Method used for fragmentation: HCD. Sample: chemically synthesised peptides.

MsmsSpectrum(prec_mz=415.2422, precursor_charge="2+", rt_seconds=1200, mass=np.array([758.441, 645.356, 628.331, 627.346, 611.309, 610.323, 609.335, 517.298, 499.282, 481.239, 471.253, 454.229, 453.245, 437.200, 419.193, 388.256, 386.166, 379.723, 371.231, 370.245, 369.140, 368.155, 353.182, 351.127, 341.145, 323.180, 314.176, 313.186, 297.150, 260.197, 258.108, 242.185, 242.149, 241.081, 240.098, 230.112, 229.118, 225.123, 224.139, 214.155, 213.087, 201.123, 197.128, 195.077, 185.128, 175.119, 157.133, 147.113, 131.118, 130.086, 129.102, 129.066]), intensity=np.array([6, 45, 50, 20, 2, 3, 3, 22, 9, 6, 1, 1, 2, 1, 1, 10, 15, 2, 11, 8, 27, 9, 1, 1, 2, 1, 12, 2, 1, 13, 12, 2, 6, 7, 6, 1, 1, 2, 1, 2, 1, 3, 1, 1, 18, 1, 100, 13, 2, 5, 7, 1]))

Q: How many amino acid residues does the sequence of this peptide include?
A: The peptide is 7 residues long.

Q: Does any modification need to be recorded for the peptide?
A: The answer is no.

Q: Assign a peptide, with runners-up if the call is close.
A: ALQEQLK
Chance of being right: 0.99

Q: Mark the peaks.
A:
- y1-H2O, 129.102
- y1-NH3, 130.086
- y1, 147.113
- a2, 157.133
- b2, 185.128
- internal LQ-CO, 214.155
- internal QE-CO, 230.112
- internal QE-H2O, 240.098
- internal LQ, 242.149
- y2-H2O, 242.185
- internal QE, 258.108
- y2, 260.197
- b3, 313.186
- y5-H2O++, 314.176
- y5++, 323.180
- internal QEQ-H2O, 368.155
- y3-H2O, 370.245
- y3-NH3, 371.231
- y6++, 379.723
- internal QEQ, 386.166
- y3, 388.256
- y4-H2O, 499.282
- y4, 517.298
- y5-H2O, 627.346
- y5-NH3, 628.331
- y5, 645.356
- y6, 758.441

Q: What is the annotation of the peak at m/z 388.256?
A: The identity of the m/z 388.256 peak is y3: the last 3 residues (QLK), charge 1+.

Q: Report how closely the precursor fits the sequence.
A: Against the calculated m/z of 415.2425, the error is -0.8 ppm.

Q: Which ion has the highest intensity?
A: m/z 157.133 represents a2, namely the first 2 residues (AL), charge 1+, minus CO.

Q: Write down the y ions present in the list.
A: y1, y2, y3, y4, y5 and y6.